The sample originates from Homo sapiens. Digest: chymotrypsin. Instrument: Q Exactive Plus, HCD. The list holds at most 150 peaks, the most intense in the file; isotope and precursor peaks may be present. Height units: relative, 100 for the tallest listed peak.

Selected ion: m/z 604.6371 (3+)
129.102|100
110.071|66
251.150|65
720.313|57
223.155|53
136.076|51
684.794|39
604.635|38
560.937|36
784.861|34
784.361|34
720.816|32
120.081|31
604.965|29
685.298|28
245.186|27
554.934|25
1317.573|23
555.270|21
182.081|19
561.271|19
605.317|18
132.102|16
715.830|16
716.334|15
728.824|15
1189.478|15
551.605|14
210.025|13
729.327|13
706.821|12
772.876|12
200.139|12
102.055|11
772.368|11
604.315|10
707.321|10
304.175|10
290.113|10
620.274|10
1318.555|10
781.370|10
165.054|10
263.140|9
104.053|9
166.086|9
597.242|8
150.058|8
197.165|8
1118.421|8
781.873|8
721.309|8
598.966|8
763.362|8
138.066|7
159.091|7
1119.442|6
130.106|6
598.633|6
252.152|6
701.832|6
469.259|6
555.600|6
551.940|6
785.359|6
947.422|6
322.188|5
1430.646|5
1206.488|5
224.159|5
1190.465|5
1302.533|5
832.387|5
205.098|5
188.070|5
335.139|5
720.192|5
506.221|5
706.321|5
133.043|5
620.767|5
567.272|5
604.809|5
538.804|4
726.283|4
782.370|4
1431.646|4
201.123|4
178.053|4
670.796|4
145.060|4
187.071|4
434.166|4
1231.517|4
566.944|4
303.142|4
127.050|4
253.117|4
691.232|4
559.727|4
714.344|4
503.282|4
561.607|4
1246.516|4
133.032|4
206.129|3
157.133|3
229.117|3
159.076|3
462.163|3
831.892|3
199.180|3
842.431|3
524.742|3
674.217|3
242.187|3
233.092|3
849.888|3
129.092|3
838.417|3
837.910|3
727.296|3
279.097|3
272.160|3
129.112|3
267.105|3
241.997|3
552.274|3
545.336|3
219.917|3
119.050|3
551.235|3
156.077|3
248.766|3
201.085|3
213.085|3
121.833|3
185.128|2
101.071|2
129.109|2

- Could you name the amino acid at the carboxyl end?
  The residue is leucine or isoleucine (L/I).

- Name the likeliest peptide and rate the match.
  1. HLAC[Carbamidomethyl]DEERVEEAKLL - near certain, 99%

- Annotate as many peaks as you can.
  y(1) = 132.102, y(2) = 245.186, y(13)^2+ = 781.370, b(2) = 251.150, b(3) = 322.188, b(5) = 597.242, b(6) = 726.283, b(8)^2+ = 506.221, b(10)^2+ = 620.274, b(11)^2+ = 684.794, b(12)^2+ = 720.313, b(13)^2+ = 784.361, y(13)-H2O^2+ = 772.368, b(3)-H2O = 304.175, b(14)-H2O^2+ = 831.892, b(14)-NH3^2+ = 832.387, a(2) = 223.155, p-H2O^3+ = 598.633, p-NH3^3+ = 598.966, p^3+ = 604.635, E immonium = 102.055, H immonium = 110.071, R immonium = 129.112, C(cam) immonium = 133.043, a(2) iso1 = 224.159, b(2) iso1 = 252.152, p^3+ iso1 = 604.965, b(11)^2+ iso1 = 685.298, b(12)^2+ iso1 = 720.816, y(13)-H2O^2+ iso1 = 772.876, y(13)^2+ iso1 = 781.873, y(13)^2+ iso2 = 782.370, b(13)^2+ iso1 = 784.861, b(13)^2+ iso2 = 785.359

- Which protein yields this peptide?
  26S proteasome non-ATPase regulatory subunit 10 (PSMD10, O75832), residues 177 to 191.

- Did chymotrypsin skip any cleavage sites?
  2: after L2 and L14.